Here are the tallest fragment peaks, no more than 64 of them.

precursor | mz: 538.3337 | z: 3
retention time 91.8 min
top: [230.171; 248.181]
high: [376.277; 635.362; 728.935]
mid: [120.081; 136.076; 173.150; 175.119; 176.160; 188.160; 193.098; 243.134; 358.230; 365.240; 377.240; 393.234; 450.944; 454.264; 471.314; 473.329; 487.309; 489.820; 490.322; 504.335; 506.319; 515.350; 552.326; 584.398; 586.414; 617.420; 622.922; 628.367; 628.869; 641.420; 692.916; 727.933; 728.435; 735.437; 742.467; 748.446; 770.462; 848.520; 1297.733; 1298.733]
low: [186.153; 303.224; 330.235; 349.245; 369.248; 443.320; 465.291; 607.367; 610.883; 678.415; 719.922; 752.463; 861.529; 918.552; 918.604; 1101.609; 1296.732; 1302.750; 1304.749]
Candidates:
* (+229.16)-YLELLGYRK(+229.16), very high
PTMs: a TMT 6/10/11-plex tag on the N-terminus and a TMT 6/10/11-plex tag on K9; Formula: C71[13C]8H127N15[15N]2O18; Matched intensity: 40%; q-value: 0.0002; Protein match: Protein transport protein Sec31A (Sec31a, Q3UPL0); Residues the ladder does not order: Y7-R8
Assignments:
m/z 230.171: cleaved tag
m/z 376.277: y1
m/z 635.362: b3
m/z 735.437: y4-NH3
m/z 136.076: imm. Y
m/z 748.446: b4
m/z 393.234: b1
m/z 506.319: b2
m/z 489.820: y6²⁺
m/z 515.350: y2-NH3
m/z 848.520: y5-NH3
m/z 365.240: a1
m/z 918.552: b6
m/z 610.883: y8²⁺
m/z 678.415: y3-NH3
m/z 607.367: a3
m/z 861.529: b5
m/z 752.463: y4

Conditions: The origin of the sample is Mus musculus. Recorded for this sample: material: spinal cord, Triton X-100 insoluble fraction; extract: 0.5% Triton X-100 insoluble fraction. The proteins had been digested by trypsin. MS instrument: Orbitrap Fusion Lumos.